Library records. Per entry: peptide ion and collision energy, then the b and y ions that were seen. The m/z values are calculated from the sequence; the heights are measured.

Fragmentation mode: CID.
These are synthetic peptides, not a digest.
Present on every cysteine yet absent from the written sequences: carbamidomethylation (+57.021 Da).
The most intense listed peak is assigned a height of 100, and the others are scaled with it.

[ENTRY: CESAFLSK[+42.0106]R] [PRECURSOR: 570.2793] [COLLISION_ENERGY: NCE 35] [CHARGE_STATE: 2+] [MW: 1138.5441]
m/z,norm. int. %,ion
175.119,6.0,y1
273.174,4.0,y4++
290.081,42.0,b2
345.224,22.0,y2
346.708,2.0,y5++
377.113,29.0,b3
382.227,2.0,y6++
425.743,2.0,y7++
432.257,82.0,y3
448.150,17.0,b4
483.223,3.0,b8++
490.264,2.0,y8++
545.341,76.0,y4
595.218,18.0,b5
692.409,86.0,y5
708.302,24.0,b6
763.446,33.0,y6
795.334,6.0,b7
850.478,100.0,y7
965.440,8.0,b8
979.521,2.0,y8

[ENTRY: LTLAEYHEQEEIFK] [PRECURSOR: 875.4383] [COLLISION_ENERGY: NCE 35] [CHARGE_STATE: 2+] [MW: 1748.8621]
m/z,norm. int. %,ion
294.181,20.0,y2
328.223,2.0,b3
399.260,4.0,b4
407.265,13.0,y3
528.303,5.0,b5
530.259,8.0,y8++
536.308,21.0,y4
543.267,2.0,b9++
607.788,3.0,b10++
611.791,13.0,y9++
665.350,12.0,y5
672.309,15.0,b11++
676.312,11.0,y10++
691.366,5.0,b6
711.830,26.0,y11++
728.851,4.0,b12++
768.372,80.0,y12++
793.409,24.0,y6
802.386,4.0,b13++
818.896,29.0,y13++
828.425,24.0,b7
922.452,50.0,y7
957.468,19.0,b8
1059.510,100.0,y8
1085.526,14.0,b9
1214.569,26.0,b10
1222.574,74.0,y9
1343.611,37.0,b11
1351.616,34.0,y10
1422.654,19.0,y11
1456.695,45.0,b12
1535.738,5.0,y12
1603.764,16.0,b13

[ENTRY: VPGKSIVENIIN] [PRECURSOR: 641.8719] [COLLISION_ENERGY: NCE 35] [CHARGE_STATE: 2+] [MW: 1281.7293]
m/z,norm. int. %,ion
246.145,16.0,y2
341.218,8.0,b7++
359.229,2.0,y3
382.245,5.0,b4
462.761,8.0,b9++
469.277,6.0,b5
473.272,4.0,y4
519.303,94.0,b10++
543.811,2.0,y10++
575.845,100.0,b11++
582.361,23.0,b6
592.338,41.0,y11++
602.314,10.0,y5
681.429,29.0,b7
701.383,6.0,y6
810.472,25.0,b8
924.515,12.0,b9
1037.599,65.0,b10
1086.615,4.0,y10
1150.683,15.0,b11

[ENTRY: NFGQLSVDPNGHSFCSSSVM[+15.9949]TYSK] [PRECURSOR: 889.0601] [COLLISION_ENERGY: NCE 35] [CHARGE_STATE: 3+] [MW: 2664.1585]
m/z,norm. int. %,ion
262.119,2.0,b2
319.140,2.0,b3
397.208,4.0,y3
447.199,5.0,b4
498.256,5.0,y4
503.232,1.0,y9++
560.283,7.0,b5
583.247,2.0,y10++
633.797,2.0,b12++
645.291,3.0,y5
647.315,4.0,b6
656.781,16.0,y11++
677.313,26.0,b13++
700.297,4.0,y12++
744.360,3.0,y6
746.383,7.0,b7
750.847,4.0,b14++
768.827,4.0,y13++
797.337,7.0,y14++
830.862,5.0,b15++
831.392,8.0,y7
854.359,7.0,y15++
861.410,15.0,b8
874.378,9.0,b16++
902.885,41.0,y16++
917.894,1.0,b17++
918.424,3.0,y8
958.463,2.0,b9
960.399,52.0,y17++
961.410,17.0,b18++
1005.456,6.0,y9
1009.933,34.0,y18++
1010.945,17.0,b19++
1053.449,100.0,y19++
1072.506,2.0,b10
1084.462,3.0,b20++
1109.991,76.0,y20++
1129.527,2.0,b11
1134.986,28.0,b21++
1165.486,14.0,y10
1174.020,4.0,y21++
1202.531,75.0,y22++
1216.518,5.0,b22++
1260.034,23.0,b23++
1266.586,2.0,b12
1276.065,3.0,y23++
1312.555,57.0,y11
1353.618,10.0,b13
1399.587,3.0,y12

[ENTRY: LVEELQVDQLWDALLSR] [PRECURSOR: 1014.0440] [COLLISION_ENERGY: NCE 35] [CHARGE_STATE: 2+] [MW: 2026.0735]
m/z,norm. int. %,ion
342.202,1.0,b3
375.235,8.0,y3
471.245,5.0,b4
487.277,2.0,y8++
488.319,6.0,y4
559.356,9.0,y5
584.329,9.0,b5
674.383,16.0,y6
712.388,22.0,b6
722.383,1.0,y12++
778.925,1.0,y13++
811.456,42.0,b7
843.446,7.0,y14++
860.462,22.0,y7
907.968,8.0,y15++
926.483,4.0,b8
957.502,3.0,y16++
973.547,30.0,y8
1054.542,10.0,b9
1101.605,6.0,y9
1167.626,11.0,b10
1216.632,100.0,y10
1315.700,40.0,y11
1353.705,5.0,b11
1443.759,17.0,y12
1468.732,4.0,b12
1539.769,3.0,b13
1556.843,5.0,y13
1652.853,7.0,b14
1765.937,7.0,b15
1852.969,1.0,b16

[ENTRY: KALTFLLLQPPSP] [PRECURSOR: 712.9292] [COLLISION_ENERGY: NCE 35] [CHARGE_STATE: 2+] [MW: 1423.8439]
m/z,norm. int. %,ion
300.155,7.0,y3
397.208,69.0,y4
525.267,8.0,y5
561.340,3.0,b5
563.355,2.0,b10++
611.882,2.0,b11++
638.351,6.0,y6
655.398,11.0,b12++
674.424,10.0,b6
751.435,6.0,y7
787.508,10.0,b7
864.519,3.0,y8
900.592,25.0,b8
1011.587,4.0,y9
1028.650,100.0,b9
1125.703,5.0,b10
1309.788,3.0,b12

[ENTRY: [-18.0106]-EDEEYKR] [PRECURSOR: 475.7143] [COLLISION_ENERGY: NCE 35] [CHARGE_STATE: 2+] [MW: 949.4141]
m/z,norm. int. %,ion
175.119,18.0,y1
227.066,10.0,b2
298.164,5.0,y4++
303.214,27.0,y2
356.109,20.0,b3
362.685,27.0,y5++
420.198,4.0,y6++
466.277,100.0,y3
485.151,12.0,b4
595.320,16.0,y4
648.215,2.0,b5
724.362,2.0,y5
776.310,1.0,b6